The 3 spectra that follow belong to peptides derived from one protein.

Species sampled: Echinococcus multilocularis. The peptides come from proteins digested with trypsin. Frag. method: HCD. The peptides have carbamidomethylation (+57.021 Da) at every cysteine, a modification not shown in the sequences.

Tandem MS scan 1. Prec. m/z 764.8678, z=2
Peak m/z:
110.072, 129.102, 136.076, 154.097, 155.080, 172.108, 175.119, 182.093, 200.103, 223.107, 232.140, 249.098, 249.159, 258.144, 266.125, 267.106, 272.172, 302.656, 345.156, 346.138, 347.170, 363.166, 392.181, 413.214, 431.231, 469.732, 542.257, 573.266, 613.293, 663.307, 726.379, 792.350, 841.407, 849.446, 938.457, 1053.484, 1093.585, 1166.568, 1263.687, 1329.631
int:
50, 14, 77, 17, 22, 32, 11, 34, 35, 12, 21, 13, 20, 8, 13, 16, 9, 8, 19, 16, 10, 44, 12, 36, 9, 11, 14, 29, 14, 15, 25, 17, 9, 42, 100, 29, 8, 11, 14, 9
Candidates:
- QAYIDPDLAEHEK: high
Peak assignments:
  110.072 imm H
  129.102 y1-18
  136.076 imm Y
  172.108 a2
  182.093 b2-18
  200.103 b2
  249.098 int. EH-18
  258.144 y2-18
  267.106 int. EH
  345.156 b3-18
  346.138 b3-17
  363.166 b3
  392.181 int. YID
  413.214 y3
  469.732 y8^2+
  542.257 y4
  573.266 b5-18
  613.293 y5
  663.307 int. PDLAEH
  726.379 y6
  841.407 y7
  938.457 y8
  1053.484 y9
  1166.568 y10
  1329.631 y11

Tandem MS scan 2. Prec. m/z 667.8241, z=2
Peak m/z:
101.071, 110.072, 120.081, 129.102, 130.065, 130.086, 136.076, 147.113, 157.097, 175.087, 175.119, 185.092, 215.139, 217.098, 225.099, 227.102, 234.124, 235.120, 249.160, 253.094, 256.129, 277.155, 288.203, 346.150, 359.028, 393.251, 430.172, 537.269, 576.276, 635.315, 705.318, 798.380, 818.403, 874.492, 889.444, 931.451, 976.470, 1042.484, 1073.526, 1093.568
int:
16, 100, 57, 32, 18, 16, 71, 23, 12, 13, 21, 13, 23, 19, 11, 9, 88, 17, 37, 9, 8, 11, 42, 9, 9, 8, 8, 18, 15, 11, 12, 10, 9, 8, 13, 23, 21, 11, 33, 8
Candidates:
- NFPSAIEHYEK: high
Peak assignments:
  110.072 imm H
  120.081 imm F
  129.102 y1-18
  130.086 y1-17
  136.076 imm Y
  147.113 y1
  157.097 int. PS-28
  185.092 int. PS
  234.124 a2
  256.129 int. PSA
  430.172 int. EHY
  537.269 y9^2+
  576.276 y4
  635.315 int. PSAIEH
  705.318 y5
  818.403 y6
  889.444 y7
  976.470 y8
  1073.526 y9

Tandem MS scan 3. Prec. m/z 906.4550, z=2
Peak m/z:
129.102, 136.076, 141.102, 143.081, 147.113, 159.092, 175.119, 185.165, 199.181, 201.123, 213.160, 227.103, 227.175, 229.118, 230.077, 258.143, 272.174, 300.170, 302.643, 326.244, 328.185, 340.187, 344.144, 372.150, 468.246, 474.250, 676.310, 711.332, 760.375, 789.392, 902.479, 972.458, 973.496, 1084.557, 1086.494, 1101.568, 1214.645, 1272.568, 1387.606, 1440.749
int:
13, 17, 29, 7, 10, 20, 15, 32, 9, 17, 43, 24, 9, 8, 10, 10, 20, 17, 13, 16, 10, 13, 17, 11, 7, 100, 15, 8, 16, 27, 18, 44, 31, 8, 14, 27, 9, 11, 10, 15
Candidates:
- AANDPEIQAILSDPAMR: high
Peak assignments:
  143.081 b2
  175.119 y1
  340.187 int. PEI
  372.150 b4
  468.246 int. PEIQ
  474.250 y4
  676.310 y6
  711.332 b7
  789.392 y7
  902.479 y8
  1084.557 y10-17
  1101.568 y10
  1214.645 y11
  1440.749 y13

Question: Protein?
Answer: Stress-induced-phosphoprotein 1 (EmuJ_000264900, A0A087W2F4).

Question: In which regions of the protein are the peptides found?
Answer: NFPSAIEHYEK (269-279), QAYIDPDLAEHEK (381-393), AANDPEIQAILSDPAMR (514-530).

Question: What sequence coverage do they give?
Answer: 41 of its 568 residues (7%).